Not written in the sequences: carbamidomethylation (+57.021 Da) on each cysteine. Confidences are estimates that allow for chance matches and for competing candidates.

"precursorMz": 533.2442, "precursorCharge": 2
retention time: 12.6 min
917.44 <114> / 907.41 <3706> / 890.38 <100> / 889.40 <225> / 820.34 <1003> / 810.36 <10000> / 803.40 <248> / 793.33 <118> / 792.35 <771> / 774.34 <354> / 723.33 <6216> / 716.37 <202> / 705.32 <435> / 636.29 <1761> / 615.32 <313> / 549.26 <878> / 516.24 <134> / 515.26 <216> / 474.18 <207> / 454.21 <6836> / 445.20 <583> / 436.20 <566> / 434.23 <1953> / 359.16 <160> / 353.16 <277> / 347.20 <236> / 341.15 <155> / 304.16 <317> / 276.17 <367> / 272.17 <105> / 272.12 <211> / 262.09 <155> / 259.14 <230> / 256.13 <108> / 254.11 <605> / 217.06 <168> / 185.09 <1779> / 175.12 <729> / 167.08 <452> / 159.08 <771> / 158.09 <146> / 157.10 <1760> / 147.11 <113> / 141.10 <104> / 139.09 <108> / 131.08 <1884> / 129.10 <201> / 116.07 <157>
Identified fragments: 175.12 (y1+), 276.17 (y2+), 347.20 (y3+), 434.23 (y4+), 549.26 (y5+), 636.29 (y6+), 723.33 (y7+), 810.36 (y8+), 907.41 (y9+), 454.21 (y9++), 159.08 (b2+), 256.13 (b3+), 158.09 (y1-NH3+), 259.14 (y2-NH3+), 705.32 (y7-H2O+), 353.16 (y7-H2O++), 792.35 (y8-H2O+), 793.33 (y8-NH3+), 889.40 (y9-H2O+), 890.38 (y9-NH3+), 445.20 (y9-H2O++), 131.08 (a2+), 157.10 (internal PS-CO), 167.08 (internal PS-H2O), 185.09 (internal PS), 254.11 (internal PSS-H2O), 272.12 (internal PSS), 359.16 (internal PSSS), 474.18 (internal PSSSD)
Leading candidate: SAPSSSDSATR
Est. probability: 99%
Modifications: none
Chemical formula: C40H68N14O20
Monoisotopic mass: 1064.4734 Da
Precursor mass error: +0.4 ppm
Share of listed intensity explained: 90%
Protein: Serine/threonine-protein phosphatase 6 regulatory subunit 1 (PPP6R1, Q9UPN7)
Protein positions: 813-823
Measured neutral mass: 1064.474 Da
Order taken from the database: S1-A2
Apparently also in the isolation window: M(ox)NSTGGQTPR, 2+, precursor 532.74. Ions: 262.09 (b2+), 272.17 (y2+), 615.32 (y6+), 716.37 (y7+), 803.40 (y8+), 917.44 (y9+)

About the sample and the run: The origin of the sample is Homo sapiens. Conditions of this sample: clinical group: histologically normal; time: adult; material: natural killer cells; extract: SDS-PAGE gel protein fractionation; method: gel fractionation, LTQ Orbitrap Elite; fraction: 07. Protease used: trypsin. Fragmentation by HCD.